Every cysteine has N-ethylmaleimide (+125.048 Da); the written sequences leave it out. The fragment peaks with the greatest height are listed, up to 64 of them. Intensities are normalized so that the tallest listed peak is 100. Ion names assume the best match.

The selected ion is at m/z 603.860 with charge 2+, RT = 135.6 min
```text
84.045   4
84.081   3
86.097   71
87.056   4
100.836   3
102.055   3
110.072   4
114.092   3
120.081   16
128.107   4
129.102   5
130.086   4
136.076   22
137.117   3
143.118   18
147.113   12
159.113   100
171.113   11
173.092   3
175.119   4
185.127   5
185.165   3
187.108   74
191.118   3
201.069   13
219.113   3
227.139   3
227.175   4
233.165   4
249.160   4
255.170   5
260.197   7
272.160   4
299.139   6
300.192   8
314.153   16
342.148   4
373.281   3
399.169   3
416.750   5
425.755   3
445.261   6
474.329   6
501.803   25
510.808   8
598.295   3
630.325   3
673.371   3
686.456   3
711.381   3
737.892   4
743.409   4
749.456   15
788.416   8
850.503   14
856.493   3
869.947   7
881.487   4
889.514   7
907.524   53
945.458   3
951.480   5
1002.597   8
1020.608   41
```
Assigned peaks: 147.113 [y1+ +K] | 260.197 [y2+ +L] | 373.281 [y3+ +L] | 474.329 [y4+ +T] | 749.456 [y6+ +FQ] | 850.503 [y7+ +T] | 425.755 [y7++] | 907.524 [y8+ +G] | 1020.608 [y9+ +L] | 510.808 [y9++] | 187.108 [b2+ +SV] | 300.192 [b3+ +L] | 129.102 [y1-H2O+] | 130.086 [y1-NH3+] | 416.750 [y7-H2O++] | 889.514 [y8-H2O+] | 445.261 [y8-H2O++] | 1002.597 [y9-H2O+] | 501.803 [y9-H2O++] | 159.113 [a2+] | 143.118 [internal LG-CO] | 171.113 [internal LG] | 227.175 [internal LL] | 272.160 [internal LGT] | 84.045 [imm. Q-NH3] | 84.081 [imm. K-NH3] | 86.097 [imm. L/I] | 120.081 [imm. F]
Best candidate: SVLGTFQTLLK
P(correct): 99%
PTMs: none; Monoisotopic mass: 1205.7020 Da; Matched intensity: 75%; Bond coverage: 8 of 10; From protein: Vacuolar protein sorting 33B (Vps33B, Q9VBR1); Position in protein: 83-93; Protein's organism: Drosophila melanogaster; Observed mass: 1205.705 Da; Stretches of unproven order: S1-V2, F6-Q7

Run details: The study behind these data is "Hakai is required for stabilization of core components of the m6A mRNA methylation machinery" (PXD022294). organism=Drosophila melanogaster. Conditions of this sample: strain: S2R+; material: cells; silac mix: Hakai knockdown (heavy) vs lacZ control knockdown (light), forward. Proteins were digested with trypsin. Fragment spectra were generated by HCD and measured on Q Exactive Plus.